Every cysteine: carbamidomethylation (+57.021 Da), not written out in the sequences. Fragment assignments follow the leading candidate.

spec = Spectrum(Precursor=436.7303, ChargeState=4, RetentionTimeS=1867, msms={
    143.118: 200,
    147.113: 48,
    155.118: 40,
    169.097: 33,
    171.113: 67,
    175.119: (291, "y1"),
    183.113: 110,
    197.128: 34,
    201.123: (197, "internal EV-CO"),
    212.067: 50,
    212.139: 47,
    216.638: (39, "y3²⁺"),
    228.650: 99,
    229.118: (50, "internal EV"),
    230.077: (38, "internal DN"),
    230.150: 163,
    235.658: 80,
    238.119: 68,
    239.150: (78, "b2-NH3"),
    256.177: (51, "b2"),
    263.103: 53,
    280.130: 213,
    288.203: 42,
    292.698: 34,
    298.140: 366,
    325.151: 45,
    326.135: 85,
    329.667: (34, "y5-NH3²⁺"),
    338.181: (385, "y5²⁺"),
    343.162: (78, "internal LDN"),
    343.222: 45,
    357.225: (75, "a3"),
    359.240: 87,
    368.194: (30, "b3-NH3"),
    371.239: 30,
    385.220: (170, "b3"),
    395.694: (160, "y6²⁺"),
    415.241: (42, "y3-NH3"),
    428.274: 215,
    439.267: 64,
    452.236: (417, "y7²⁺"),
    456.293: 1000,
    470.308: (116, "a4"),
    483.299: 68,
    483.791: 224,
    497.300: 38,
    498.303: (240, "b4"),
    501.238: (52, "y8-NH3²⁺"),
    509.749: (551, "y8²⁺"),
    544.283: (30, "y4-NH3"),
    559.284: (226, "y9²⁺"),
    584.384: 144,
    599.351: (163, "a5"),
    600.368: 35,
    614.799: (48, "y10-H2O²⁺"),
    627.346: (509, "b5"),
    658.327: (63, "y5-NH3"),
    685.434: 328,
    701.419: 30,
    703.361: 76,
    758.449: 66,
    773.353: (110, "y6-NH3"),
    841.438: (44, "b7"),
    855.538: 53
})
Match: VRELEVDLDNETRR [confident]
Modifications: none
Theoretical neutral mass: 1742.8911 Da
Precursor mass error: +0.6 ppm
Intensity explained: 49%
Measured neutral mass: 1742.892 Da
Order not shown by the fragments: V1-R2, N10-E11, T12-R13

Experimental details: Conditions of this sample: organism: Dichocoenia stokesii; material: coral nubbin (tissue with skeleton). Digestion was done with trypsin. Instrument | Orbitrap Fusion Lumos.